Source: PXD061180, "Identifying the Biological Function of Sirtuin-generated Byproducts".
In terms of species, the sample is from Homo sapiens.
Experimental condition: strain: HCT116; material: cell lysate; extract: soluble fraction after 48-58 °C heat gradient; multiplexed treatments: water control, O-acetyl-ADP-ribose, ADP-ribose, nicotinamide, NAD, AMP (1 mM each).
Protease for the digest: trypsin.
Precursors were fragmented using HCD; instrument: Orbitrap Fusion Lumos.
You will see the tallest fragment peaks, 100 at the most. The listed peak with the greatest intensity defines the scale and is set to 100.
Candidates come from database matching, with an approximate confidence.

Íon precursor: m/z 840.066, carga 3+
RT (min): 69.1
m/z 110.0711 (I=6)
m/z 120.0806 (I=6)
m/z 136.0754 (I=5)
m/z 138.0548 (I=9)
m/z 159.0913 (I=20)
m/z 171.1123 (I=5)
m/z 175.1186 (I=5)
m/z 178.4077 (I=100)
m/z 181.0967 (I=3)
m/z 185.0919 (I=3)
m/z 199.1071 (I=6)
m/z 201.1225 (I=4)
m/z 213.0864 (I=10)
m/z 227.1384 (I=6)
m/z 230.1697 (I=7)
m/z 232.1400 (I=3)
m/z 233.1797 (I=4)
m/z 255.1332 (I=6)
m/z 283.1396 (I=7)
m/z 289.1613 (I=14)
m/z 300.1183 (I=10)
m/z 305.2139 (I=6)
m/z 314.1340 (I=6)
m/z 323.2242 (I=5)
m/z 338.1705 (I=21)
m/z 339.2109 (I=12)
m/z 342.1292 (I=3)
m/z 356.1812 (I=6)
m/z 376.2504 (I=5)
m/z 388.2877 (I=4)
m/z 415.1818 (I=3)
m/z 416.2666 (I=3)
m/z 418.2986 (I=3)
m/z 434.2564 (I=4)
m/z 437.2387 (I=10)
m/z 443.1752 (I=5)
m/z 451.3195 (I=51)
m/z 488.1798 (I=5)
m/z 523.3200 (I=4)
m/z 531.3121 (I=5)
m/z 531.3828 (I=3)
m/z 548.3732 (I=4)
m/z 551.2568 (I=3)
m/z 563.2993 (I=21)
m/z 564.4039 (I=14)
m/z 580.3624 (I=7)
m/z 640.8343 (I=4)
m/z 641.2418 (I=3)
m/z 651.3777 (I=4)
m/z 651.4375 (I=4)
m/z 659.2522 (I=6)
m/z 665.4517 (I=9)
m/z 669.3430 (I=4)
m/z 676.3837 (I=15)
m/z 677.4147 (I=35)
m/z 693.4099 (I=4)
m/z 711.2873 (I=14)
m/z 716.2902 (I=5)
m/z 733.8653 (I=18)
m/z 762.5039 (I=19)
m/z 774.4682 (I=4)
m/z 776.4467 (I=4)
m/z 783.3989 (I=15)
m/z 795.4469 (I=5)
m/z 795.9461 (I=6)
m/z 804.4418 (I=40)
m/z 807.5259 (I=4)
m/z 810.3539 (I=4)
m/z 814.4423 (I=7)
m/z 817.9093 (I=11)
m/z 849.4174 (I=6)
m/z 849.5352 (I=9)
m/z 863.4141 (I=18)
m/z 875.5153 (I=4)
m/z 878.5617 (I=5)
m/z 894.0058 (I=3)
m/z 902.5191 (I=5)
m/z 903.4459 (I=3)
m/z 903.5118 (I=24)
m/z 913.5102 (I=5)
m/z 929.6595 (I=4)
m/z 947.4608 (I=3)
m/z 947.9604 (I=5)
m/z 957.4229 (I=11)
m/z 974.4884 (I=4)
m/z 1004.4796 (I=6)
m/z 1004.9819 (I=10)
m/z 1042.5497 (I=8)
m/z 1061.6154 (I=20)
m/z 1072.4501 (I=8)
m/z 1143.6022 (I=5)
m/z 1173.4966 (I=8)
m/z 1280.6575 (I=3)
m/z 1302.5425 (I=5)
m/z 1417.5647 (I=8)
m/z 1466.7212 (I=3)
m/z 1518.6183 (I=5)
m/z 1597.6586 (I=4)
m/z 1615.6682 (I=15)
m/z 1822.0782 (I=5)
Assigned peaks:
immonium F 120.0806
y1 175.1186
y2 232.1400
y3 289.1613
whole tag 305.2139
int. PTD 314.1340
b1 434.2564
int. PTDE 443.1752
y5 551.2568
b2 563.2993
int. PTDETD 659.2522
b3 676.3837
y6 711.2873
a4 776.4467
b4 804.4418
y7 810.3539
a5 875.5153
b5 903.5118
y8 957.4229
y9 1072.4501
y10 1173.4966
y11 1302.5425
y12 1417.5647
y13 1518.6183
y14-H2O 1597.6586
y14 1615.6682
Candidate: [+304.2071]-EELQVPTDETDFVC[+57.0215]FDGGR (0.99)
Mods: a TMTpro tag on the N-terminus and carbamidomethylation on C14
Formula: C102[13C]7H165N25[15N]2O39S
Bond coverage: 17 of 18
Source protein: Transport and Golgi organization protein 1 homolog (MIA3, Q5JRA6)
Location: 111-129
Order taken from the database: F15-D16